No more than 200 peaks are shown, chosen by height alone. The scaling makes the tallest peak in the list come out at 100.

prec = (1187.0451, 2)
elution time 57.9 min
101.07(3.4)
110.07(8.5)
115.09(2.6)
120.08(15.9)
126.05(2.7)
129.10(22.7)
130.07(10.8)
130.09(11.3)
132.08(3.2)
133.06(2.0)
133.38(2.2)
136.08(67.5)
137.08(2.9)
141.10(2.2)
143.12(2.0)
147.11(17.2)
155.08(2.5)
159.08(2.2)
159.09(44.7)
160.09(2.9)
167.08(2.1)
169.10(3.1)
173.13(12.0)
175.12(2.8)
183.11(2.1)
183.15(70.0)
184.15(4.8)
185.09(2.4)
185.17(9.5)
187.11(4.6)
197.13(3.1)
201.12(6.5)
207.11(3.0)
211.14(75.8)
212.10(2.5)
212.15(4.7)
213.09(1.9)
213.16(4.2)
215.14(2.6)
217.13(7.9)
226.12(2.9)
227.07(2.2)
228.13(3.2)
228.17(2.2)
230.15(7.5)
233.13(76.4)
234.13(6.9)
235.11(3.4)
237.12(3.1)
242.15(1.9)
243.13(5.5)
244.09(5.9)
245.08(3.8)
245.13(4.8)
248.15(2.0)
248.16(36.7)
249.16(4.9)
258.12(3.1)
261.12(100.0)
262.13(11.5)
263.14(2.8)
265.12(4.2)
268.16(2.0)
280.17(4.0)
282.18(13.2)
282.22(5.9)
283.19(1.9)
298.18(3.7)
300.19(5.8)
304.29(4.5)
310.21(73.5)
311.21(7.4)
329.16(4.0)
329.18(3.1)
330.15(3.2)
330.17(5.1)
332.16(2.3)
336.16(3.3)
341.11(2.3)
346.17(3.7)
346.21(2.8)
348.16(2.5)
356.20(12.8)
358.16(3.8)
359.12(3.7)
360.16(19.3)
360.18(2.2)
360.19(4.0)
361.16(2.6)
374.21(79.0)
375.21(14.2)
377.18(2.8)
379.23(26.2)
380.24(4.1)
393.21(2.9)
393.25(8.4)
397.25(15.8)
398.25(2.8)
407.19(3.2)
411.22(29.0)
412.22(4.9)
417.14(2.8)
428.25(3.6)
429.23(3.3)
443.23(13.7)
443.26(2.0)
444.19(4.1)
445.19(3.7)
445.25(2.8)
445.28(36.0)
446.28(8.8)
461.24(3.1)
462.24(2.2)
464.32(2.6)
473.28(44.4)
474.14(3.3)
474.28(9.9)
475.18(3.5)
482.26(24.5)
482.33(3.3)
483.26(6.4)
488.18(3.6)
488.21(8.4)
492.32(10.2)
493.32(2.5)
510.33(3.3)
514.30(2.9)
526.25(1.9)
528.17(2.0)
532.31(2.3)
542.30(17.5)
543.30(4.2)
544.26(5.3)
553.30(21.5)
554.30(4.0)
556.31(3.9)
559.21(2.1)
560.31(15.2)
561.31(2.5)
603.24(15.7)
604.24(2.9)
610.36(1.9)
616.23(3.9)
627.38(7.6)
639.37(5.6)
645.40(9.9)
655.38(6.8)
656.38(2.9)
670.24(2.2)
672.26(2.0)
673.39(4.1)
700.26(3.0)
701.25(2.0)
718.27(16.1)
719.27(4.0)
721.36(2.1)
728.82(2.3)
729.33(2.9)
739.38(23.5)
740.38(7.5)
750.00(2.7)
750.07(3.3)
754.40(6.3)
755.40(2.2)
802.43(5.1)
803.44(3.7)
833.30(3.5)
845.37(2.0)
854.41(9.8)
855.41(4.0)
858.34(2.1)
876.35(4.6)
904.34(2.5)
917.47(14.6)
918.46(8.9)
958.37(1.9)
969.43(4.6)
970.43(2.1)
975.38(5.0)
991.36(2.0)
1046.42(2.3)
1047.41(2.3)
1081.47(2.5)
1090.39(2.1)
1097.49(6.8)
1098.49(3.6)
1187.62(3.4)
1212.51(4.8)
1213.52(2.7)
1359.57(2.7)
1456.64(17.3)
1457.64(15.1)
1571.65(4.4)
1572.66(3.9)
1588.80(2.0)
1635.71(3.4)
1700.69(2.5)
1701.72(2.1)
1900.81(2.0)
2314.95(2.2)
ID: YPIVSIEDPFDQDDWAAYTK 99%
Modifications: none; Calculated monoisotopic mass: 2372.0849 Da; Bonds covered: 16 of 19; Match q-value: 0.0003
Fragment matches: 147.11 y1; 248.16 y2; 411.22 y3; 482.26 y4; 553.30 y5; 739.38 y6; 854.41 y7; 969.43 y8; 1097.49 y9; 1456.64 y12; 728.82 y12++; 1571.65 y13; 1900.81 y16; 261.12 b2; 374.21 b3; 473.28 b4; 560.31 b5; 673.39 b6; 802.43 b7; 917.47 b8; 129.10 y1-H2O; 130.09 y1-NH3; 230.15 y2-H2O; 393.21 y3-H2O; 721.36 y6-H2O; 356.20 b3-H2O; 542.30 b5-H2O; 655.38 b6-H2O; 233.13 a2; 346.21 a3; 445.28 a4; 532.31 a5; 645.40 a6; 169.10 internal VS-H2O; 173.13 internal SI-CO; 183.11 internal SI-H2O; 183.15 internal PI-CO; 185.09 internal DP-CO; 185.17 internal IV-CO; 187.11 internal VS; 201.12 internal SI; 207.11 internal AY-CO; 211.14 internal PI; 213.09 internal DP; 213.16 internal IV; 215.14 internal IE-CO; 217.13 internal PF-CO; 227.07 internal ED-H2O; 235.11 internal AY; 237.12 internal YT-CO; 243.13 internal IE; 244.09 internal DQ; 245.08 internal ED; 245.13 internal PF; 258.12 internal WA; 265.12 internal YT; 282.18 internal IVS-H2O; 300.19 internal IVS; 310.21 internal PIV; 329.16 internal WAA; 330.17 internal SIE; 336.16 internal AYT; 358.16 internal IED; 359.12 internal DQD; 360.16 internal DPF; 397.25 internal PIVS; 407.19 internal AAYT; 417.14 internal DDW; 429.23 internal VSIE; 444.19 internal DWAA; 445.19 internal SIED; 474.14 internal DQDD; 475.18 internal DPFD; 488.18 internal DDWA; 488.21 internal PFDQ; 510.33 internal PIVSI; 603.24 internal PFDQD; 639.37 internal PIVSIE; 718.27 internal PFDQDD; 101.07 immonium Q; 120.08 immonium F; 136.08 immonium Y; 159.09 immonium W; 137.08 immonium Y M+1; 160.09 immonium W M+1; 184.15 internal PI-CO M+1; 212.15 internal PI M+1; 234.13 a2 M+1; 249.16 y2 M+1; 262.13 b2 M+1; 283.19 internal IVS-H2O M+1; 311.21 internal PIV M+1; 361.16 internal DPF M+1; 375.21 b3 M+1; 398.25 internal PIVS M+1; 412.22 y3 M+1; 446.28 a4 M+1; 474.28 b4 M+1; 483.26 y4 M+1; 543.30 b5-H2O M+1; 554.30 y5 M+1; 561.31 b5 M+1; 604.24 internal PFDQD M+1; 656.38 b6-H2O M+1; 719.27 internal PFDQDD M+1; 729.33 y12++ M+1; 740.38 y6 M+1; 803.44 b7 M+1; 855.41 y7 M+1; 970.43 y8 M+1; 1098.49 y9 M+1; 1457.64 y12 M+1; 1572.66 y13 M+1

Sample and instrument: Organism of origin: Macrostomum lignano. Sample conditions: strain: DV1. Digestion: trypsin. Instrument: Q Exactive; fragmentation: HCD.